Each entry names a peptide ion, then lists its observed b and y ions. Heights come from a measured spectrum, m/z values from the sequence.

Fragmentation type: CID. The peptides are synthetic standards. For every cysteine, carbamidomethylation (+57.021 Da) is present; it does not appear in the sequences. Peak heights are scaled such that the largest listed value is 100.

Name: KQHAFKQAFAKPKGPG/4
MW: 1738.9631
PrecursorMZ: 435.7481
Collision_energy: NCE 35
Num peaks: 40
173.092 5 y2
218.803 4 y7 3+
228.134 17 y5 2+
230.114 10 y3
292.182 5 y6 2+
306.666 2 b5 2+
327.700 10 y7 2+
334.191 1 y10 3+
358.208 4 y4
362.866 4 b9 3+
370.714 2 b6 2+
376.889 15 y11 3+
386.545 2 b10 3+
394.220 5 b3
401.235 5 y8 2+
425.912 23 y12 3+
429.244 16 b11 3+
449.591 30 y13 3+
455.261 100 y5
461.595 9 b12 3+
465.257 4 b4
470.262 4 b8 2+
495.277 39 y14 3+
500.782 17 y10 2+
504.293 12 b13 3+
523.300 9 b14 3+
537.963 37 y15 3+
543.796 5 b9 2+
555.651 2 b15 3+
564.830 33 y11 2+
579.314 28 b10 2+
583.356 6 y6
612.325 6 b5
638.364 15 y12 2+
643.362 5 b11 2+
654.393 7 y7
673.883 9 y13 2+
740.420 1 b6
801.462 2 y8
872.499 1 y9

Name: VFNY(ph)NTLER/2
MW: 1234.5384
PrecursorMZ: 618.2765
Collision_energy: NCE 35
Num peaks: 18
175.119 3 y1
247.144 15 b2
304.162 14 y2
316.672 3 y5 2+
361.187 5 b3
417.246 11 y3
495.208 34 y7 2+
518.293 11 y4
568.742 72 y8 2+
604.217 14 b4
632.336 24 y5
718.260 6 b5
819.307 3 b6
875.366 24 y6
932.391 5 b7
989.409 100 y7
1061.434 5 b8
1136.477 3 y8

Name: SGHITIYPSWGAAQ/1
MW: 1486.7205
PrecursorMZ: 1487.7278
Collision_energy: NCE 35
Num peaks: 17
496.251 3 b5
532.251 6 y5
609.336 10 b6
619.283 2 y6
716.336 84 y7
772.399 69 b7
869.452 5 b8
879.400 100 y8
956.484 9 b9
992.484 4 y9
1093.531 12 y10
1142.563 32 b10
1199.584 14 b11
1206.615 4 y11
1270.621 40 b12
1341.659 84 b13
1343.674 49 y12

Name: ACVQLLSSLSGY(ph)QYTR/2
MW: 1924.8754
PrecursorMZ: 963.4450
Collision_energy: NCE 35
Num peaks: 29
276.167 1 y2
331.143 2 b3
439.230 5 y3
459.202 4 b4
567.289 17 y4
572.286 12 b5
577.748 3 y9 2+
685.370 26 b6
772.402 11 b7
798.377 5 y13 2+
810.318 15 y5
847.911 7 y14 2+
859.434 7 b8
867.340 65 y6
927.926 4 y15 2+
954.372 100 y7
972.518 5 b9
1059.550 17 b10
1067.456 25 y8
1116.572 6 b11
1154.488 41 y9
1241.520 73 y10
1354.604 25 y11
1359.601 11 b12
1467.688 9 y12
1487.660 5 b13
1595.746 2 y13
1650.723 4 b14
1751.771 4 b15